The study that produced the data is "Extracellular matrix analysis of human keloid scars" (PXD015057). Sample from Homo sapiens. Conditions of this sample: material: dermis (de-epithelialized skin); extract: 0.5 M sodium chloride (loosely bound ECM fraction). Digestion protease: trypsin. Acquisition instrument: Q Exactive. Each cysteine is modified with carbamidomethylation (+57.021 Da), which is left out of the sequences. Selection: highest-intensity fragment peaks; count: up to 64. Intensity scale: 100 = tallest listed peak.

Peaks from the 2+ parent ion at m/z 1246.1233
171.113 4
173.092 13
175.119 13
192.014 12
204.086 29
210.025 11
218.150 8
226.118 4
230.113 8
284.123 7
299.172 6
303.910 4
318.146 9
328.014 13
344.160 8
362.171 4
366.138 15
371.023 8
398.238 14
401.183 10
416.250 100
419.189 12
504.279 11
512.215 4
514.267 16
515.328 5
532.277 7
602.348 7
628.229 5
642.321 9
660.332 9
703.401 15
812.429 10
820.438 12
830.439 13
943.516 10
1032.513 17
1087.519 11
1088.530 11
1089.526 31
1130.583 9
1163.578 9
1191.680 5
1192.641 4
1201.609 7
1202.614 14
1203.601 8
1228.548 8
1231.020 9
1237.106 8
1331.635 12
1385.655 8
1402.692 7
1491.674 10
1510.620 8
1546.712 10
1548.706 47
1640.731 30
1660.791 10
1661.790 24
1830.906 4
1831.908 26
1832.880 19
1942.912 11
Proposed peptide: GPYTLQGLLGCELGPDN(deam)TSVPTAK with an M+2 precursor (prob. 90%)
PTMs: deamidation on N17; Chemical formula: C108H173N27O38S; Calculated monoisotopic mass: 2488.2156 Da; Explained intensity: 44%; Backbone bonds with an ion: 12 of 23; Protein's organism: Homo sapiens
Matched peaks:
171.113 4 ?
173.092 13 ?
175.119 13 ?
192.014 12 ?
204.086 29 ?
210.025 11 ?
218.150 8 y2
226.118 4 ?
230.113 8 ?
284.123 7 ?
299.172 6 internal LQG
303.910 4 ?
318.146 9 b3
328.014 13 ?
344.160 8 internal PYT-H2O
362.171 4 internal PYT
366.138 15 ?
371.023 8 ?
398.238 14 y4-H2O
401.183 10 b4-H2O
416.250 100 y4
419.189 12 b4
504.279 11 a5
512.215 4 ?
514.267 16 b5-H2O
515.328 5 y5
532.277 7 b5
602.348 7 y6
628.229 5 ?
642.321 9 b6-H2O
660.332 9 b6
703.401 15 y7
812.429 10 b8-H2O
820.438 12 ?
830.439 13 b8
943.516 10 b9
1032.513 17 ?
1087.519 11 y11
1088.530 11 y11 M+1
1089.526 31 y11 M+2
1130.583 9 ?
1163.578 9 ?
1191.680 5 ?
1192.641 4 ?
1201.609 7 ?
1202.614 14 ?
1203.601 8 ?
1228.548 8 ?
1231.020 9 ?
1237.106 8 ?
1331.635 12 ?
1385.655 8 b13-NH3
1402.692 7 b13
1491.674 10 ?
1510.620 8 ?
1546.712 10 y15
1548.706 47 ?
1640.731 30 ?
1660.791 10 ?
1661.790 24 ?
1830.906 4 ?
1831.908 26 ?
1832.880 19 ?
1942.912 11 ?